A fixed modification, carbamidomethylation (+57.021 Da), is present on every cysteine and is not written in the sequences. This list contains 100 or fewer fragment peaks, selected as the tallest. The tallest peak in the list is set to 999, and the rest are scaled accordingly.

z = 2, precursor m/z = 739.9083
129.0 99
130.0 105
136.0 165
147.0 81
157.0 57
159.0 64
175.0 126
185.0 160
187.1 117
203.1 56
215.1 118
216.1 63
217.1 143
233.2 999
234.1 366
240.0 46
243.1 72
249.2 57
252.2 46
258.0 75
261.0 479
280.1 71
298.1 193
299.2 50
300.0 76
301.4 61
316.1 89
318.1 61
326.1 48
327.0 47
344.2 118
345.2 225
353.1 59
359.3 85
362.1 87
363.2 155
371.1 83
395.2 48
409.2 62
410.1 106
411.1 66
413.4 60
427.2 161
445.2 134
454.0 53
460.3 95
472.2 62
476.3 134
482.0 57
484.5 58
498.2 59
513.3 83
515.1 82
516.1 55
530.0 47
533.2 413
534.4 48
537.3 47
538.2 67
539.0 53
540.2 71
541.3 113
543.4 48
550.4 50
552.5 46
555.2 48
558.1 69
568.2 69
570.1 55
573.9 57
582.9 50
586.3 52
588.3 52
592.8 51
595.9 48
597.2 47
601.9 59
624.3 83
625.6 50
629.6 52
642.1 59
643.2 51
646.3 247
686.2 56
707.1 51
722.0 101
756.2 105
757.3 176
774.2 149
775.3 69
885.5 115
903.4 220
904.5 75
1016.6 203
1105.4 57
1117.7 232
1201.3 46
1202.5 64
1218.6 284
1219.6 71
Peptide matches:
* FLTTLEQLGLESK (prob. 99%)
Molecular formula: C67H111N15O22; Precursor mass error: -0.5 ppm; Intensity explained: 46%; Bond coverage: 9 of 12; Precursor neutral mass: 1477.802 Da; Stretches of unproven order: F1-L2, E6-Q7, E11-S12
Ion assignments: 147.0: y1 +K, 363.2: y3 +ES, 476.3: y4 +L, 533.2: y5 +G, 646.3: y6 +L, 903.4: y8 +EQ, 1016.6: y9 +L, 1117.7: y10 +T, 1218.6: y11 +T, 261.0: b2 +FL, 362.1: b3 +T, 129.0: y1-H2O, 130.0: y1-NH3, 217.1: y2-NH3, 757.3: y7-NH3, 885.5: y8-H2O, 243.1: b2-H2O, 344.2: b3-H2O, 445.2: b4-H2O, 233.2: a2, 345.2: y3-H2O or b3-NH3, 904.5: y8 M+1, 1219.6: y11 M+1

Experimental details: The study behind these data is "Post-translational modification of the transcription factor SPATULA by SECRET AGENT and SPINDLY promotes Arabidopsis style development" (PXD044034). The sample under study is from Arabidopsis thaliana. Sample conditions: material: inflorescence. Enzyme used for proteolysis: trypsin. Recorded with HCD fragmentation (instrument: Orbitrap Fusion). Fragment m/z values are accurate only to about 0.5.